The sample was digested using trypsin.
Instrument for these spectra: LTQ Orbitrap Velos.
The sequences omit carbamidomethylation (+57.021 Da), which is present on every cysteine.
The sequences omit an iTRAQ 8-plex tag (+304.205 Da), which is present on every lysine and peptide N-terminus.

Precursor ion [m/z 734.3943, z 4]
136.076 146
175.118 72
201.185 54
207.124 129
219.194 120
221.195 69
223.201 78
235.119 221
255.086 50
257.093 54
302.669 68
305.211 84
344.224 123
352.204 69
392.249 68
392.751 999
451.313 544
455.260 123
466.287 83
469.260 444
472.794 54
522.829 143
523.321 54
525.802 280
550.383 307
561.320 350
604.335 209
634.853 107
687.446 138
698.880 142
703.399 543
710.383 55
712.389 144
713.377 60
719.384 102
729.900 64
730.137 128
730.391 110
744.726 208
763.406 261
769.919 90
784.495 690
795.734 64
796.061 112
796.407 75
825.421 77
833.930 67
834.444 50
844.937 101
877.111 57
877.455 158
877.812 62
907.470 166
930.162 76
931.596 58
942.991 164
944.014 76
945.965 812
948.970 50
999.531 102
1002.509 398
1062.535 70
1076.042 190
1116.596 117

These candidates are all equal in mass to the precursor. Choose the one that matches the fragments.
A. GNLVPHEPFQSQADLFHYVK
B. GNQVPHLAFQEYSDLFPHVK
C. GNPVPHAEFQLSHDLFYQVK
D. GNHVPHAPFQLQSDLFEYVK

B - GNQVPHLAFQEYSDLFPHVK.

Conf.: high
Fragment assignments:
  136.076 immonium Y
  207.124 int(PH-CO)
  235.119 int(PH)
  305.211 intact tag
  344.224 y3 2+
  392.751 y4 2+
  451.313 y1
  466.287 y5 2+
  469.260 b6 2+
  522.829 y6 2+
  525.802 b7 2+
  550.383 y2
  561.320 b8 2+
  604.335 b3
  634.853 b9 2+
  687.446 y3
  698.880 b10 2+
  703.399 b4
  729.900 precursor-H2O 4+
  730.137 precursor-NH3 4+
  730.391 precursor-NH3 4+ 13C
  744.726 y16 3+
  763.406 b11 2+
  769.919 y10 2+
  784.495 y4
  795.734 b18 3+
  825.421 y11-NH3 2+
  833.930 y11 2+
  844.937 b12 2+
  907.470 y12 2+
  942.991 y13 2+
  945.965 b14 2+
  999.531 y14 2+
  1002.509 b15 2+
  1076.042 b16 2+
  1116.596 y16 2+